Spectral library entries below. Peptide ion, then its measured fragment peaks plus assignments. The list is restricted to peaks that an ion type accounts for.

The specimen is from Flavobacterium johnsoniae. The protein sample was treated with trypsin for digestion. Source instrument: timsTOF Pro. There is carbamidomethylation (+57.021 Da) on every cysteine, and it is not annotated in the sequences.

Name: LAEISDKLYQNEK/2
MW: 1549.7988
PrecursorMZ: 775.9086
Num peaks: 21
314.173 4 b3
390.197 2 y3
500.245 2 y4-H2O
501.230 1 y4-NH3
518.255 3 y4
619.327 6 y10^2
629.318 1 b6
681.322 4 y5
757.406 1 b7
794.407 3 y6
853.470 2 b8-NH3
870.484 2 b8
922.496 3 y7
1037.532 1 y8
1107.538 1 y9-NH3
1124.562 7 y9
1237.641 1 y10
1348.686 4 y11-H2O
1366.679 8 y11
1437.727 5 y12
1550.806 100 parent
Assignment confidence: very high